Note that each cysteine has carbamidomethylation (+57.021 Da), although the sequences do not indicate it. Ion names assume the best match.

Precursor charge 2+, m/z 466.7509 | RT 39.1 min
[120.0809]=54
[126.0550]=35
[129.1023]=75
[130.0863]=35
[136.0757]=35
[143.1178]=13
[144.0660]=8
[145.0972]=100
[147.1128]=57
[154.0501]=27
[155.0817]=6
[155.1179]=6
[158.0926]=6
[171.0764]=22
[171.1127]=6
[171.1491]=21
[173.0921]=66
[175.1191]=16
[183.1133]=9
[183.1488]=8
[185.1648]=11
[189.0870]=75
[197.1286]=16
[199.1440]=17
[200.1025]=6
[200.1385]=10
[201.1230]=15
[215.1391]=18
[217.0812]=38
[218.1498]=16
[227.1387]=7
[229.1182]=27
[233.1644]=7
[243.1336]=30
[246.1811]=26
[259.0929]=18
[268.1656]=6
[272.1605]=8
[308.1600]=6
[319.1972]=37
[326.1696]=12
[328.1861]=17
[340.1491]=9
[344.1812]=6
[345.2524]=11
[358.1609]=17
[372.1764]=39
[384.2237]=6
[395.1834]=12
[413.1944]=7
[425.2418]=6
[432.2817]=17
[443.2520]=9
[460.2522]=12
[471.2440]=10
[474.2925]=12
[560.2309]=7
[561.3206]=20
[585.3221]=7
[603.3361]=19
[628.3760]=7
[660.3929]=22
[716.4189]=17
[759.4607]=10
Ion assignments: 129.1023 [y1-18], 130.0863 [y1-17], 147.1128 [y1], 189.0870 [a2], 217.0812 [b2], 246.1811 [y2], 328.1861 [internal EVV], 340.1491 [internal EEV-18], 345.2524 [y3], 358.1609 [internal EEV], 372.1764 [internal EIE], 471.2440 [internal IEEV], 474.2925 [y4], 585.3221 [y5-18], 603.3361 [y5], 716.4189 [y6]
Sequences that fit: {"SEIEEVVK": "99%"}
Calculated monoisotopic mass: 931.4862 Da | Mass error: +1.1 ppm | Bonds covered: 6 of 7 | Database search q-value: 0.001 | Source protein: Lipoprotein, putative (TDE_2350, Q73K72) | Taxon: Treponema denticola

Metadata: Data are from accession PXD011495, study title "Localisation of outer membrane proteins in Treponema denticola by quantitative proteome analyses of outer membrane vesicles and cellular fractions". Source species: Treponema denticola ATCC 35405. Conditions of this sample: strain: ATCC 35405. The digest was prepared with trypsin. Acquired on Q Exactive.